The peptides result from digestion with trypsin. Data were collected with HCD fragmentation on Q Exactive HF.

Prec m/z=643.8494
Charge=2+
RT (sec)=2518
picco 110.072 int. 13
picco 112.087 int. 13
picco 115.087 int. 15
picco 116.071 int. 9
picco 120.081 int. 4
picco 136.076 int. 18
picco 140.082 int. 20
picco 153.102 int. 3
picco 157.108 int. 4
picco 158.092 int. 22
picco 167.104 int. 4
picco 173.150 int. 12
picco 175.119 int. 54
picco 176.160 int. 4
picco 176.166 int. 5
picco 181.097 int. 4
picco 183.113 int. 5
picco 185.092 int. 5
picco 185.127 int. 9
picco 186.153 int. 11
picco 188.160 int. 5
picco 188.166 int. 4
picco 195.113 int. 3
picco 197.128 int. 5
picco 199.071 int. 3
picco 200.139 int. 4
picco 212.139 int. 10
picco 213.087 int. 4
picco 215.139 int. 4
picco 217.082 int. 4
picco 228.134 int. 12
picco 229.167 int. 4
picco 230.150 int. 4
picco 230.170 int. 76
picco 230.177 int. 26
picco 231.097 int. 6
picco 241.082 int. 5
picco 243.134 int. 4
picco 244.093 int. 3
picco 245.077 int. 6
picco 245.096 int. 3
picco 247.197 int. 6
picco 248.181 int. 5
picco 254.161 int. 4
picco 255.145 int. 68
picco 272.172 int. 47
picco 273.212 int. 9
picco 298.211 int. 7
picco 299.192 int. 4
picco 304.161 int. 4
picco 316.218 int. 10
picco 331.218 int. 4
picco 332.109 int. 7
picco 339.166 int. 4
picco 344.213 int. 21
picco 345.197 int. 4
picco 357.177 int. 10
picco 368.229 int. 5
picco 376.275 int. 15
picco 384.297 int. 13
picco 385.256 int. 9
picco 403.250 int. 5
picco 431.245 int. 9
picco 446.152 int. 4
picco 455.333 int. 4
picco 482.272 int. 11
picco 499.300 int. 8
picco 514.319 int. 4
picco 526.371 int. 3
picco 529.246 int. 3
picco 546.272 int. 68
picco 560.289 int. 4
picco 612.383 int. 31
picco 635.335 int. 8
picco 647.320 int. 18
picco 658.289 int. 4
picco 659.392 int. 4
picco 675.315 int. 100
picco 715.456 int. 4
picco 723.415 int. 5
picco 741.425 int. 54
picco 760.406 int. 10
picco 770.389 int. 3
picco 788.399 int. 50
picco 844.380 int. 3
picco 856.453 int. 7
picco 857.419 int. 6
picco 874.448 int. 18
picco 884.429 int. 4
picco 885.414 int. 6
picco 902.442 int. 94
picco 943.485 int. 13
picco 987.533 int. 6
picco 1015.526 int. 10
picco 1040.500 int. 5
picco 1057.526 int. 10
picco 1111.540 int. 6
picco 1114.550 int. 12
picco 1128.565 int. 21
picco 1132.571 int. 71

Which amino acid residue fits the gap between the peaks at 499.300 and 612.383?
Gap: 113.083 | Match: leucine or isoleucine (L/I) | Residue mass: 113.084

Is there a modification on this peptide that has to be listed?
Yes, namely a TMT 6/10/11-plex tag on the N-terminus.

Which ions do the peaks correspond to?
175.119 = y1, 272.172 = y2, 385.256 = y3, 499.300 = y4, 612.383 = y5, 741.425 = y6, 856.453 = y7, 943.485 = y8, 344.213 = b1, 431.245 = b2, 546.272 = b3, 675.315 = b4, 788.399 = b5, 902.442 = b6, 1015.526 = b7, 157.108 = y1-H2O, 158.092 = y1-NH3, 254.161 = y2-H2O, 255.145 = y2-NH3, 368.229 = y3-NH3, 482.272 = y4-NH3, 723.415 = y6-H2O, 529.246 = b3-NH3, 658.289 = b4-NH3, 770.389 = b5-H2O, 884.429 = b6-H2O, 885.414 = b6-NH3, 316.218 = a1, 403.250 = a2, 647.320 = a4, 760.406 = a5, 874.448 = a6, 987.533 = a7, 635.335 = parent-NH3++, 200.139 = int. IN-CO, 215.139 = int. EI-CO, 217.082 = int. DE-CO, 228.134 = int. IN, 243.134 = int. EI, 245.077 = int. DE, 332.109 = int. SDE, 339.166 = int. EIN-H2O, 357.177 = int. EIN, 112.087 = imm(R-NH3), 230.170 = whole tag

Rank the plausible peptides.
(+229.16)-NSDEINIPR (near certain)

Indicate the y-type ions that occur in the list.
y1, y2, y3, y4, y5, y6, y7 and y8.

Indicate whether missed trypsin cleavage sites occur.
Count: 0.

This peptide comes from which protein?
Fanconi anemia group D2 protein (FANCD2, Q9BXW9), residues 166 to 174.

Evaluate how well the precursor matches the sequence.
The deviation from the calculated m/z of 643.8487 is +1.0 ppm.